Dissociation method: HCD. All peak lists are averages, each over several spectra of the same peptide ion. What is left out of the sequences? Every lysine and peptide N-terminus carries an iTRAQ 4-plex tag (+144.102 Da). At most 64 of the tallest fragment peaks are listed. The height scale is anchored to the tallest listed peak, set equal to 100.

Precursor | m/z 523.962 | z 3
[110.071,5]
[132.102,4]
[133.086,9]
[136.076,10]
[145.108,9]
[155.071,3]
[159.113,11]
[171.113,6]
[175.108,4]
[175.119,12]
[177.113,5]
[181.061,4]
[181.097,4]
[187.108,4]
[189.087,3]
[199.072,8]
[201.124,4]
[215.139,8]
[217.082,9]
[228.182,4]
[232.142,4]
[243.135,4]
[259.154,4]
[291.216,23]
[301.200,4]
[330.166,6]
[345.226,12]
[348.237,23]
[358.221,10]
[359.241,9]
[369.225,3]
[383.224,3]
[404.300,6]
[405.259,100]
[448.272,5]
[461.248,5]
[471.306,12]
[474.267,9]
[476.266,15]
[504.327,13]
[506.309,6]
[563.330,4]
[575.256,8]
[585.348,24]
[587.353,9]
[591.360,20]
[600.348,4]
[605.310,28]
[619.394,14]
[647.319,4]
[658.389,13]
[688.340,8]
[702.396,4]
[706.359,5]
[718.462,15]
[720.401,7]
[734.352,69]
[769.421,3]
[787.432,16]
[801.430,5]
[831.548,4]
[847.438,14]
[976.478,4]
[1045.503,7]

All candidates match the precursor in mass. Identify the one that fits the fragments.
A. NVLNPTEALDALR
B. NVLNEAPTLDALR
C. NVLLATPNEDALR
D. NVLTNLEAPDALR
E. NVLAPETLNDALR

NVLNPTEALDALR, candidate A. The b and y ions that match come to 10 for A, 8 for B, 6 for C, 6 for D and 6 for E.

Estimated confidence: 0.99
Interpreted peaks: 585.348: b4, 787.432: y7, 658.389: y6, 175.119: y1, 471.306: b3, 358.221: b2, 359.241: y3, 474.267: y4, 145.108: tag ion, 587.353: y5, 259.154: b1, 769.421: y7-H2O